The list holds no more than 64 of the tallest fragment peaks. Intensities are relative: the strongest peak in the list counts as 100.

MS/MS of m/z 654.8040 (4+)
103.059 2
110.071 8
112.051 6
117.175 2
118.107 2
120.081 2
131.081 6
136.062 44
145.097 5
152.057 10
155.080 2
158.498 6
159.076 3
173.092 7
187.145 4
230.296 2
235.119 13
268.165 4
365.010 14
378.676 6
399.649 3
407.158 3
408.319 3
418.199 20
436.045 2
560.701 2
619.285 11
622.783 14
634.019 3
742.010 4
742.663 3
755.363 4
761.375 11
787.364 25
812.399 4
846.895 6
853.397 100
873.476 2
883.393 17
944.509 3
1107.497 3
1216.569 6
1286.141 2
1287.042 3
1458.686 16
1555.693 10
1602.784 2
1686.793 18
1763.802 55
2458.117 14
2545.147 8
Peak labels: {"619.29": "y5", "378.68": "y6²⁺ +H", "853.40": "y7 +P", "742.01": "y18³⁺", "2458.12": "y20 +SF", "2545.15": "y21 +S", "159.08": "b2 +AS", "1107.50": "b10", "622.78": "b11²⁺ +H", "1763.80": "b15", "418.20": "y7-H2O²⁺", "131.08": "a2", "235.12": "int. PH", "407.16": "int. YQD", "110.07": "imm(H)", "120.08": "imm(F)"}
Candidate: ASSFNTERVDHIYQDPHTC[+57.0215]NPK 0.90
Molecular formula: C111H166N34O38S
Calculated mass: 2615.1823 Da
Precursor mass error: +1.8 ppm
Explained intensity: 51%
Bond coverage: 8 of 21
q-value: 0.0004
Protein's organism: Escherichia coli
Order not shown by the fragments: S3-F4, N5-D10, I12-D15, T18-K22

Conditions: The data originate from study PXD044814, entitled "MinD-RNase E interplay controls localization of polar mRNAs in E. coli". Derived from Escherichia coli. Recorded for this sample: strain: chi1488 (minicell-producing); material: minicells (cell poles); extract: anti-GFP pull-down of MS2-GFP-bound RNA, on-bead tryptic digest. Proteins were digested with trypsin. Recorded on Q Exactive Plus. Charge deconvolution was applied to those fragments whose charge was readable.